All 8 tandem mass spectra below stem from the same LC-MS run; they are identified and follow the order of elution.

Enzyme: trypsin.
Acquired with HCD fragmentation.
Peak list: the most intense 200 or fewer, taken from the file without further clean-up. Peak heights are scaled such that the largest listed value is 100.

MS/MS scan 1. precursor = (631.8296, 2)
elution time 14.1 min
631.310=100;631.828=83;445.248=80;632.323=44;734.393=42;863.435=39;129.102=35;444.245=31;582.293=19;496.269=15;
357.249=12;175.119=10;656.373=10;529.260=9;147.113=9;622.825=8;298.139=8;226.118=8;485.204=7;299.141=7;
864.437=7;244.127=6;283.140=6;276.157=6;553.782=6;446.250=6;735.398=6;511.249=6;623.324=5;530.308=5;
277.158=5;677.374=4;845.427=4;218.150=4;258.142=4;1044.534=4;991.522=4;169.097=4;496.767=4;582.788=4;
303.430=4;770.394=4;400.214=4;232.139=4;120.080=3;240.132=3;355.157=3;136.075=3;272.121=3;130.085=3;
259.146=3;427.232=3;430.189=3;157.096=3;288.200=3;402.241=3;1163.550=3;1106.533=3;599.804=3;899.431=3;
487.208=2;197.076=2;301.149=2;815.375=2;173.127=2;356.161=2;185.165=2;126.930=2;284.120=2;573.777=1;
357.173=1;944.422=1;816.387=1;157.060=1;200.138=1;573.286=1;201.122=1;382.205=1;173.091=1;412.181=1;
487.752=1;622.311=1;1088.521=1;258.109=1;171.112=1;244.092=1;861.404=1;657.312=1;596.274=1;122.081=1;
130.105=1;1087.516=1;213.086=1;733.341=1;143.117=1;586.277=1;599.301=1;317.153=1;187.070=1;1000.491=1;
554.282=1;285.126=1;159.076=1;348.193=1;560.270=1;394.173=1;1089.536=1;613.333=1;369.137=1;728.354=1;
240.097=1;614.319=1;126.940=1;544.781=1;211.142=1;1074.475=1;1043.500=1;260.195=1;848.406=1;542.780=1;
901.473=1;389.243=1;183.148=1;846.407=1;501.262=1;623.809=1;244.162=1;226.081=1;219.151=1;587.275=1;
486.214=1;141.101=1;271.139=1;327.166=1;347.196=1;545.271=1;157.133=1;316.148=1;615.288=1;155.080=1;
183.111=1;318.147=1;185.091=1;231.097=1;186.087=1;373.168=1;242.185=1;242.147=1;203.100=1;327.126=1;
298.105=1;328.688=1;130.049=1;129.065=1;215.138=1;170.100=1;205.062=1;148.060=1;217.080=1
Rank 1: VGDKEGFQNLR [firm]
Mods: none | Molecular formula: C54H87N17O18 | Mass error: +2.5 ppm | Order not shown by the fragments: none
Ion assignments: 120.080 [Imm-F] | 129.102 [a2] | 130.105 [a2 M+1] | 157.096 [b2] | 159.076 [EG-CO internal] | 175.119 [y1] | 187.070 [EG internal] | 240.132 [KE-H2O internal] | 244.127 [a3] | 258.142 [KE internal] | 272.121 [b3] | 288.200 [y2] | 301.149 [GDK internal] | 355.157 [DKE-H2O internal] | 373.168 [DKE internal] | 382.205 [b4-H2O] | 400.214 [b4] | 402.241 [y3] | 430.189 [GDKE internal] | 487.752 [y8-NH3²⁺] | 496.269 [y8²⁺] | 496.767 [y8²⁺ M+1] | 501.262 [a5] | 511.249 [b5-H2O] | 529.260 [b5] | 530.308 [y4] | 544.781 [b10²⁺] | 545.271 [y9-NH3²⁺] | 553.782 [y9²⁺] | 554.282 [y9²⁺ M+1] | 573.286 [y10-H2O²⁺] | 573.777 [y10-NH3²⁺] | 582.293 [y10²⁺] | 586.277 [b6] | 622.825 [precursor-H2O²⁺] | 623.324 [precursor-H2O²⁺ M+1] | 631.828 [precursor²⁺] | 677.374 [y5] | 733.341 [b7] | 734.393 [y6] | 735.398 [y6 M+1] | 845.427 [y7-H2O] | 846.407 [y7-NH3] | 861.404 [b8] | 863.435 [y7] | 864.437 [y7 M+1] | 991.522 [y8] | 1088.521 [b10] | 1106.533 [y9]

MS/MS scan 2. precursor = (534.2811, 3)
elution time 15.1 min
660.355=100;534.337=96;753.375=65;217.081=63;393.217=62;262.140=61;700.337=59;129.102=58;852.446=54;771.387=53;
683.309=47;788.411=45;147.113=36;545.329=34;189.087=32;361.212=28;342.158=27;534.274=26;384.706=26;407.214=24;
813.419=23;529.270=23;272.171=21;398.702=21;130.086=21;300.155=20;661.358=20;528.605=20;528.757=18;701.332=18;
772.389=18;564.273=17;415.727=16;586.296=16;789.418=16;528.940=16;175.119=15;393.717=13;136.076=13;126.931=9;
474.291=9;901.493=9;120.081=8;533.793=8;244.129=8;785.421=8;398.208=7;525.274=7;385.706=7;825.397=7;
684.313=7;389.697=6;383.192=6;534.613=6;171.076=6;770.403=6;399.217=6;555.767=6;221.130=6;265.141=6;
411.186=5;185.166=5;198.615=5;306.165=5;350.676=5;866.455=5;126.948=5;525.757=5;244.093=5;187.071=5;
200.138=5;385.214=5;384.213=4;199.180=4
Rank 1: RKEDGNLQDALVDK [firm]
Mods: none | Molecular formula: C66H113N21O25 | Mass error: -0.1 ppm | Order not shown by the fragments: R1-D4
Ion assignments: 129.102 [y1-H2O] | 130.086 [y1-NH3] | 147.113 [y1] | 187.071 [DA internal] | 244.093 [QD internal] | 244.129 [y2-H2O] | 262.140 [y2] | 265.141 [b4²⁺] | 300.155 [DAL internal] | 342.158 [b6-NH3²⁺] | 350.676 [b6²⁺] | 361.212 [y3] | 398.208 [b7-H2O²⁺] | 398.702 [b7-NH3²⁺] | 407.214 [b7²⁺] | 474.291 [y4] | 528.605 [precursor-NH3³⁺] | 528.757 [b9²⁺] | 528.940 [precursor-NH3³⁺ M+1] | 529.270 [b4] | 545.329 [y5] | 555.767 [b10-NH3²⁺] | 564.273 [b10²⁺] | 586.296 [b5] | 660.355 [y6] | 661.358 [y6 M+1] | 683.309 [b6-NH3] | 684.313 [b6-NH3 M+1] | 700.337 [b6] | 770.403 [y7-H2O] | 771.387 [y7-NH3] | 772.389 [y7-NH3 M+1] | 785.421 [a7] | 788.411 [y7] | 789.418 [y7 M+1] | 813.419 [b7] | 901.493 [y8]

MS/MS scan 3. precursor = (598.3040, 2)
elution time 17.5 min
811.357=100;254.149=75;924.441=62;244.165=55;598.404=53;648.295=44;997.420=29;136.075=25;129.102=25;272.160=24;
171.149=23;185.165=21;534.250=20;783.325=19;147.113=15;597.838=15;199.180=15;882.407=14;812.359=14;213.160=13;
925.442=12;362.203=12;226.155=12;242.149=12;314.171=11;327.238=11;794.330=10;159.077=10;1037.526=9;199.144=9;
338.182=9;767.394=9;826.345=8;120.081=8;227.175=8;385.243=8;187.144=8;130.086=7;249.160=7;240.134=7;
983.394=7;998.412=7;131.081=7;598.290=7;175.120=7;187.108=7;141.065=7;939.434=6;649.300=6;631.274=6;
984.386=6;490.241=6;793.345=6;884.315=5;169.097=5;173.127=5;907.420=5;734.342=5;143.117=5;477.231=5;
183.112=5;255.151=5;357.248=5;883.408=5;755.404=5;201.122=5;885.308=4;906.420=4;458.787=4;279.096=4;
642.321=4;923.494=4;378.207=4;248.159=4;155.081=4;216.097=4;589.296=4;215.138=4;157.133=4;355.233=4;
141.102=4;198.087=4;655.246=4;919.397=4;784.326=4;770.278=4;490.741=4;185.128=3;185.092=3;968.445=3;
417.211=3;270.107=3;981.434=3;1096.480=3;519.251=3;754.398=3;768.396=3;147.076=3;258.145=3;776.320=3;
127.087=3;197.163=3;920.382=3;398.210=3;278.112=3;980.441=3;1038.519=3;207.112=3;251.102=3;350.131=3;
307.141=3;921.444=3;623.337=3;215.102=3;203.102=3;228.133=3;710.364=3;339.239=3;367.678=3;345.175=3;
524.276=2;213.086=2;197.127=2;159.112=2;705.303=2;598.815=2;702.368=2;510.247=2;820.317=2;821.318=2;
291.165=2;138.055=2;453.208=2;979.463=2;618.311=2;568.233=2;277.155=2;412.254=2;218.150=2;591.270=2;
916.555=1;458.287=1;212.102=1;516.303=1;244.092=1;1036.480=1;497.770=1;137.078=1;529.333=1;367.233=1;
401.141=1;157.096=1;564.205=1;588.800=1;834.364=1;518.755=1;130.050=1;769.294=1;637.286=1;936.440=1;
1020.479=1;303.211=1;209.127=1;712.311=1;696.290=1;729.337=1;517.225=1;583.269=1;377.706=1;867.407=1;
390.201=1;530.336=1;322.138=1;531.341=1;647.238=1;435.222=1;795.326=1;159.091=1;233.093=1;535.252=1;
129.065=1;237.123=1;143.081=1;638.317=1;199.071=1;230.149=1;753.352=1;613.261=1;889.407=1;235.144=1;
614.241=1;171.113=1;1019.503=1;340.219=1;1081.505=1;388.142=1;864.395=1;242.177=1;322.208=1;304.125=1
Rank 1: GTILYNGDNTK [firm]
Mods: none | Molecular formula: C51H82N14O19 | Mass error: +4.5 ppm | Order not shown by the fragments: G1-T2
Ion assignments: 129.102 [y1-H2O] | 130.086 [y1-NH3] | 131.081 [a2] | 136.075 [Imm-Y] | 137.078 [Imm-Y M+1] | 141.065 [b2-H2O] | 147.113 [y1] | 159.077 [b2] | 187.144 [TI-CO internal] | 197.127 [TI-H2O internal] | 198.087 [NT-H2O internal] | 199.180 [IL-CO internal] | 215.138 [TI internal] | 216.097 [NT internal] | 227.175 [IL internal] | 230.149 [y2-H2O] | 244.165 [a3] | 248.159 [y2] | 249.160 [LY-CO internal] | 254.149 [b3-H2O] | 255.151 [b3-H2O M+1] | 272.160 [b3] | 277.155 [LY internal] | 278.112 [YN internal] | 345.175 [y3-NH3] | 357.248 [a4] | 362.203 [y3] | 367.233 [b4-H2O] | 385.243 [b4] | 401.141 [NGDN internal] | 477.231 [y4] | 517.225 [y5-NH3] | 534.250 [y5] | 535.252 [y5 M+1] | 589.296 [precursor-H2O²⁺] | 631.274 [y6-NH3] | 648.295 [y6] | 649.300 [y6 M+1] | 793.345 [y7-H2O] | 794.330 [y7-NH3] | 811.357 [y7] | 812.359 [y7 M+1] | 907.420 [y8-NH3] | 924.441 [y8] | 925.442 [y8 M+1] | 1037.526 [y9]
Looks chimeric with: VVDVSQDDYR [z=2] - 175.120 [y1] | 199.144 [b2] | 314.171 [b3] | 338.182 [y2] | 453.208 [y3] | 568.233 [y4] | 696.290 [y5] | 783.325 [y6] | 997.420 [y8]

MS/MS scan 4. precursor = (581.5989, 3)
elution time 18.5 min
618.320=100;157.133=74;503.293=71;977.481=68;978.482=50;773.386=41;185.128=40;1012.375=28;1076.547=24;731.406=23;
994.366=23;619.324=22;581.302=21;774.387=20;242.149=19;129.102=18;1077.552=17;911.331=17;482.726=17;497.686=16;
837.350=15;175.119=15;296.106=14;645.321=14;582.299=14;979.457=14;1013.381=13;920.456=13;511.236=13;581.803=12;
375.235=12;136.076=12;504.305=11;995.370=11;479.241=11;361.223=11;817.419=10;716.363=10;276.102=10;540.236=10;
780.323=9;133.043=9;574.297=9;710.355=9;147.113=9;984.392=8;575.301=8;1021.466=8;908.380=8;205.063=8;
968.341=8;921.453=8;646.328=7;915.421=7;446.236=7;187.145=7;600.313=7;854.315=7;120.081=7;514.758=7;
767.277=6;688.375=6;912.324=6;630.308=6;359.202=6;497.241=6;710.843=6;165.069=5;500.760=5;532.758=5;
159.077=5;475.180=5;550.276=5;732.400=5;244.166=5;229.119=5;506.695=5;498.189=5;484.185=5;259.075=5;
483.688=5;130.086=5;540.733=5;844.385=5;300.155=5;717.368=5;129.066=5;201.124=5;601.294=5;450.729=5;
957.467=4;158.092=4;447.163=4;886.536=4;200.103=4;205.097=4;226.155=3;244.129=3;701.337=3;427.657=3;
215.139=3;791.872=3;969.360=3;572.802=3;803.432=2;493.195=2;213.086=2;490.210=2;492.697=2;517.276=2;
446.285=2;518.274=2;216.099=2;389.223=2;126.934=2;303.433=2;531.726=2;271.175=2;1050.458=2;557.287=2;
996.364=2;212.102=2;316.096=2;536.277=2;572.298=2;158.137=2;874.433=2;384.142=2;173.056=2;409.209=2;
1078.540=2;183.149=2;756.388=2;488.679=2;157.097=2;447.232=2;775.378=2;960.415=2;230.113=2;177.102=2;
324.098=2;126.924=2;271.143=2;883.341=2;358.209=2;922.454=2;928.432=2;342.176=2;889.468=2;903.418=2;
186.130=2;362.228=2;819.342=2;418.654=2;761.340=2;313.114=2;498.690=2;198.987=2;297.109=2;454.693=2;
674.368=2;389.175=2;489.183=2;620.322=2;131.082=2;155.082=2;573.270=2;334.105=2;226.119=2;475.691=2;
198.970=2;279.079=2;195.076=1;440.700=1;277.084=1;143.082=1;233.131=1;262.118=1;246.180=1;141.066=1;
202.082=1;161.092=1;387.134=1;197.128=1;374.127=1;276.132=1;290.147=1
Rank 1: C[Carbamidomethyl]YDRDGSGTIDGASLR [firm]
Mods: carbamidomethylation on C1 | Molecular formula: C69H111N23O28S | Mass error: +3.4 ppm | Order not shown by the fragments: D3-G6, G12-A13, S14-L15
Ion assignments: 133.043 [a1] | 136.076 [Imm-Y] | 158.092 [y1-NH3] | 175.119 [y1] | 202.082 [GSG internal] | 216.099 [GAS internal] | 271.175 [y2-NH3] | 296.106 [a2] | 297.109 [a2 M+1] | 324.098 [b2] | 358.209 [y3-NH3] | 375.235 [y3] | 384.142 [b6²⁺] | 418.654 [b7-H2O²⁺] | 427.657 [b7²⁺] | 447.163 [b8-H2O²⁺] | 497.686 [b9-H2O²⁺] | 498.189 [b9-H2O²⁺ M+1] | 498.690 [b9-H2O²⁺ M+2] | 503.293 [y5] | 506.695 [b9²⁺] | 600.313 [y6-H2O] | 601.294 [y6-NH3] | 618.320 [y6] | 619.324 [y6 M+1] | 620.322 [y6 M+2] | 701.337 [y14-H2O²⁺] | 710.355 [y14²⁺] | 731.406 [y7] | 767.277 [b6] | 791.872 [y15²⁺] | 854.315 [b7] | 883.341 [a8] | 889.468 [y9] | 911.331 [b8] | 994.366 [b9-H2O] | 995.370 [b9-H2O M+1] | 1012.375 [b9] | 1013.381 [b9 M+1]

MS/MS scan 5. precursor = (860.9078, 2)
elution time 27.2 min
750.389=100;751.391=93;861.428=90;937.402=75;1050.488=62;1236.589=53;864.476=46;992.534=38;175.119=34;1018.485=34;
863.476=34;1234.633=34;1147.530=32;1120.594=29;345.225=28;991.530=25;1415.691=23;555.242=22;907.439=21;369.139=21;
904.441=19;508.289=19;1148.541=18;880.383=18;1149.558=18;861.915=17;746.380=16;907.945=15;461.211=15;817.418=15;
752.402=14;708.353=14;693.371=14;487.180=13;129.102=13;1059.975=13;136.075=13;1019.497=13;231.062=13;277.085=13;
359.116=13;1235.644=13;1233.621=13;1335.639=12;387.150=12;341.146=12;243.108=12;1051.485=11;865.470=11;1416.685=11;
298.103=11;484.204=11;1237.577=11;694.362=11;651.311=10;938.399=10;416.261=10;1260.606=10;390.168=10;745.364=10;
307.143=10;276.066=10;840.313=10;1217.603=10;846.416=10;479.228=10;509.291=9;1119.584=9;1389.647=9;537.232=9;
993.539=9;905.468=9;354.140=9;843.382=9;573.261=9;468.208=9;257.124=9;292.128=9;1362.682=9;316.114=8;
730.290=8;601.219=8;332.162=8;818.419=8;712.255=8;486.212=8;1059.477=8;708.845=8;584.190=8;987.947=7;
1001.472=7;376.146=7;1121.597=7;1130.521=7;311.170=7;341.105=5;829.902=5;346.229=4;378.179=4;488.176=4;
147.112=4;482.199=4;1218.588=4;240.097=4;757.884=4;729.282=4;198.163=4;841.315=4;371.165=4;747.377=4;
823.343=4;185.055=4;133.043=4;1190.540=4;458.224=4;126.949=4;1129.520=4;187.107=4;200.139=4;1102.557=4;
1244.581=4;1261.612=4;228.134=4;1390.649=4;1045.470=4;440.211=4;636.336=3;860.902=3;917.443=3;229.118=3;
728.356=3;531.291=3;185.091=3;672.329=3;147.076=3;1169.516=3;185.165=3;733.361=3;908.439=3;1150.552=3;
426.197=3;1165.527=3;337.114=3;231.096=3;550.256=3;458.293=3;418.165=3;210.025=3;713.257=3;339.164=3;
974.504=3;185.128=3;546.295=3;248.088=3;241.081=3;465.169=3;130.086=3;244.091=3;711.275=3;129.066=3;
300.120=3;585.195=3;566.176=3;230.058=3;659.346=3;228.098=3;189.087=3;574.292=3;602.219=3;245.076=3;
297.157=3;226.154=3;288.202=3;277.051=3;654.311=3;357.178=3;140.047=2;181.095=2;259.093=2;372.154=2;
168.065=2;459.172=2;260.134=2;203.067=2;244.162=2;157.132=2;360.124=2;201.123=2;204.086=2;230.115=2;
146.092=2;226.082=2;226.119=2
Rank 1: ALM[Oxidation]ELENSASQDAAVR [good]
Mods: oxidation on M3 | Molecular formula: C69H117N21O28S | Mass error: -5.1 ppm | Order not shown by the fragments: A1-L2, A14-V15
Ion assignments: 157.132 [a2] | 175.119 [y1] | 185.128 [b2] | 332.162 [b3] | 345.225 [y3] | 346.229 [y3 M+1] | 416.261 [y4] | 461.211 [b4] | 531.291 [y5] | 546.295 [a5] | 574.292 [b5] | 659.346 [y6] | 728.356 [y7-H2O] | 746.380 [y7] | 747.377 [y7 M+1] | 817.418 [y8] | 818.419 [y8 M+1] | 904.441 [y9] | 1001.472 [y10-NH3] | 1018.485 [y10] | 1019.497 [y10 M+1] | 1045.470 [b10-NH3] | 1129.520 [y11-H2O] | 1130.521 [y11-NH3] | 1147.530 [y11] | 1148.541 [y11 M+1] | 1190.540 [b11] | 1260.606 [y12] | 1261.612 [y12 M+1] | 1389.647 [y13] | 1390.649 [y13 M+1]

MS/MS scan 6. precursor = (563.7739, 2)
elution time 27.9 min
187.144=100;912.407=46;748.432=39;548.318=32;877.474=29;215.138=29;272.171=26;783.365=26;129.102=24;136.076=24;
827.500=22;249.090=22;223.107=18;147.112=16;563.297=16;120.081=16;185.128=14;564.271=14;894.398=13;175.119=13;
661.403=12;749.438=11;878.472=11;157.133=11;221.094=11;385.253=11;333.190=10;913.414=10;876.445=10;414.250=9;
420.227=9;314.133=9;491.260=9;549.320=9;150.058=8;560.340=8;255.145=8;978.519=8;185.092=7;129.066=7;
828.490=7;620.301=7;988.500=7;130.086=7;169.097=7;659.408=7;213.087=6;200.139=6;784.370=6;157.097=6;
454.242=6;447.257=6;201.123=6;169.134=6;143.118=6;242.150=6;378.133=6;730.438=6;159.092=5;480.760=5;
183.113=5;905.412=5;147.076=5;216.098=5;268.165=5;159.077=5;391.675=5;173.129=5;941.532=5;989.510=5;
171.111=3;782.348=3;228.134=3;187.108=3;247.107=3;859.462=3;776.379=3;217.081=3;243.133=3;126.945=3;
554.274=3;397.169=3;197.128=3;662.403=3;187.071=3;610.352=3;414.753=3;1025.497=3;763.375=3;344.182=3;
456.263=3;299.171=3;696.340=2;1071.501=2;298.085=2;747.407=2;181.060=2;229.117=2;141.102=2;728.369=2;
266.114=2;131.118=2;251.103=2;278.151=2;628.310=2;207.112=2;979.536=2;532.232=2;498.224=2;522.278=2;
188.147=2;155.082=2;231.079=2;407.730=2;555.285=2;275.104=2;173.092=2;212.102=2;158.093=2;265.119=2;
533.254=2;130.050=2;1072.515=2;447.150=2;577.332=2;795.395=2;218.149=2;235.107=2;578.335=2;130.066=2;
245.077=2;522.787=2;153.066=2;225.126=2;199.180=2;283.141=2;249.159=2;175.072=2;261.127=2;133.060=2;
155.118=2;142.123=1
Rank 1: TLEYEASWK [firm]
Mods: none | Molecular formula: C52H75N11O17 | Mass error: -0.9 ppm | Order not shown by the fragments: none
Ion assignments: 129.102 [y1-H2O] | 130.086 [y1-NH3] | 136.076 [Imm-Y] | 147.112 [y1] | 159.092 [Imm-W] | 187.144 [a2] | 188.147 [a2 M+1] | 197.128 [b2-H2O] | 215.138 [b2] | 333.190 [y2] | 344.182 [b3] | 420.227 [y3] | 491.260 [y4] | 620.301 [y5] | 783.365 [y6] | 784.370 [y6 M+1] | 894.398 [y7-H2O] | 912.407 [y7] | 913.414 [y7 M+1] | 1025.497 [y8]

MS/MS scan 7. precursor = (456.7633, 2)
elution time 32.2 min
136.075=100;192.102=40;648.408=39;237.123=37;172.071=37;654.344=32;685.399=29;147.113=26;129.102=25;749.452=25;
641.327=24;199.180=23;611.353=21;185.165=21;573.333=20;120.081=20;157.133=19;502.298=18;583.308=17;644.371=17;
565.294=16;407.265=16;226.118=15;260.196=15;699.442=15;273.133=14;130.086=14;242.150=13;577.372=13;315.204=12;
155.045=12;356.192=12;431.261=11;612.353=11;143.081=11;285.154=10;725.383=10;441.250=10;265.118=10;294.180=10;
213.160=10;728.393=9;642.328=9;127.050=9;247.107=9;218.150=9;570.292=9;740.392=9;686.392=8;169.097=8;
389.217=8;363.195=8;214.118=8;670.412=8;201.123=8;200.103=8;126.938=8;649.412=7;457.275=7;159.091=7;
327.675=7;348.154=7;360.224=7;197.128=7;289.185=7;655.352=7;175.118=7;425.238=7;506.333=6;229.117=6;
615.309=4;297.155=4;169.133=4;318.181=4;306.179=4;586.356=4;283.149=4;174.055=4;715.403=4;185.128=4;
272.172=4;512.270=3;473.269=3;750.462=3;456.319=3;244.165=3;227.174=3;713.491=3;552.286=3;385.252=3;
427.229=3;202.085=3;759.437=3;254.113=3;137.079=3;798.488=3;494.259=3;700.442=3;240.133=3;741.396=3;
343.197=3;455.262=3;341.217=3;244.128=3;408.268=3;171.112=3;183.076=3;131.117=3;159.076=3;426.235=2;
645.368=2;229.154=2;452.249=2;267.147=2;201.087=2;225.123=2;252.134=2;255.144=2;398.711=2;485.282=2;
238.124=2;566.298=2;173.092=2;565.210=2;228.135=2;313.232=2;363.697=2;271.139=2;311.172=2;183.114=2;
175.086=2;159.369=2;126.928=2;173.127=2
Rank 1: YTAAVFLK [firm]
Mods: none | Molecular formula: C45H69N9O11 | Mass error: +0.4 ppm | Order not shown by the fragments: none
Ion assignments: 120.081 [Imm-F] | 129.102 [y1-H2O] | 130.086 [y1-NH3] | 136.075 [Imm-Y] | 137.079 [Imm-Y M+1] | 147.113 [y1] | 226.118 [TAA-H2O internal] | 237.123 [a2] | 238.124 [a2 M+1] | 242.150 [AAV internal] | 244.128 [TAA internal] | 247.107 [b2-H2O] | 260.196 [y2] | 265.118 [b2] | 289.185 [y5²⁺] | 318.181 [AVF internal] | 343.197 [TAAV internal] | 389.217 [AAVF internal] | 407.265 [y3] | 408.268 [y3 M+1] | 506.333 [y4] | 577.372 [y5] | 648.408 [y6] | 649.412 [y6 M+1] | 749.452 [y7] | 750.462 [y7 M+1]
Looks chimeric with: GNVAEFFK [z=2] - 172.071 [b2] | 271.139 [b3] | 294.180 [y2] | 441.250 [y3] | 570.292 [y4] | 641.327 [y5] | 740.392 [y6]

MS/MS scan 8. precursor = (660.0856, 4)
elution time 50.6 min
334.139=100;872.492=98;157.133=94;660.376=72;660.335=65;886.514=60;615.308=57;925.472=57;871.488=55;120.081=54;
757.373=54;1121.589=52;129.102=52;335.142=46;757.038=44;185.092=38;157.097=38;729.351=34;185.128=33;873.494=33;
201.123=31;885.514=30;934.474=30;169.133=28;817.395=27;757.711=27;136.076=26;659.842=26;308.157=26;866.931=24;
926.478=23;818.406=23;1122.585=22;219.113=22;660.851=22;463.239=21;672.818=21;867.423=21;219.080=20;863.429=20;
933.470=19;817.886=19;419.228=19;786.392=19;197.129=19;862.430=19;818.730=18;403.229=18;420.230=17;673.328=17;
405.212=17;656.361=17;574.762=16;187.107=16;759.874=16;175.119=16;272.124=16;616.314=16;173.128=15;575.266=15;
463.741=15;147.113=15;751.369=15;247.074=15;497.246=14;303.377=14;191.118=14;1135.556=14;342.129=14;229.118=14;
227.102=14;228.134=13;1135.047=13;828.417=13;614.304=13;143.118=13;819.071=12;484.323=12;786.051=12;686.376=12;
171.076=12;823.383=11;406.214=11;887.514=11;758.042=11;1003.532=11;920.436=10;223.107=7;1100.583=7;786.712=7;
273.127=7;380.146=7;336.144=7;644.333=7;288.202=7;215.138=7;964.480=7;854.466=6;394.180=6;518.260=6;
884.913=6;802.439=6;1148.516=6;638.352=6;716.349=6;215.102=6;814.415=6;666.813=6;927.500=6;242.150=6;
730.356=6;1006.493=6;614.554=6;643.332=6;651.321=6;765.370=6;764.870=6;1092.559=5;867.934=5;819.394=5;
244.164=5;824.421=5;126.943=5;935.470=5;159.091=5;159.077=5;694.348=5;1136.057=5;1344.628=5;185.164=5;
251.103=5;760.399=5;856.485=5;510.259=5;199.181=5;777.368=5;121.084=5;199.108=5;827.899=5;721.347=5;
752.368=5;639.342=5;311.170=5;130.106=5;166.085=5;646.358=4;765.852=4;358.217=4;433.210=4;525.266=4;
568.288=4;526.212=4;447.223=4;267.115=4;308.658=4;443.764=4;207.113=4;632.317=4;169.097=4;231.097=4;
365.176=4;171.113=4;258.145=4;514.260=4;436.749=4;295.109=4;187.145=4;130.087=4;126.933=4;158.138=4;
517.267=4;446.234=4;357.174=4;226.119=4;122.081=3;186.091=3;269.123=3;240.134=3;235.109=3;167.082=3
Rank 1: ALPSPEDYGKDNTKPVPVNPDVER [firm]
Mods: none | Molecular formula: C115H181N31O40 | Mass error: +1.9 ppm | Order not shown by the fragments: A1-L2, P5-D7, Y8-K14, P15-V16, V22-E23
Ion assignments: 136.076 [Imm-Y] | 157.133 [a2] | 158.138 [a2 M+1] | 175.119 [y1] | 185.128 [b2] | 308.157 [y5²⁺] | 308.658 [y5²⁺ M+1] | 311.170 [PVN internal] | 342.129 [PED internal] | 365.176 [y6²⁺] | 403.229 [y3] | 463.239 [y8²⁺] | 463.741 [y8²⁺ M+1] | 518.260 [y4] | 526.212 [PSPED internal] | 615.308 [y5] | 616.314 [y5 M+1] | 643.332 [y17³⁺] | 729.351 [y6] | 730.356 [y6 M+1] | 757.038 [y20³⁺] | 757.373 [y20³⁺ M+1] | 757.711 [y20³⁺ M+2] | 758.042 [y20³⁺ M+3] | 786.051 [y21³⁺] | 786.392 [y21³⁺ M+1] | 828.417 [y7] | 925.472 [y8] | 926.478 [y8 M+1] | 1121.589 [y10] | 1122.585 [y10 M+1] | 1135.047 [y20²⁺] | 1135.556 [y20²⁺ M+1] | 1136.057 [y20²⁺ M+2]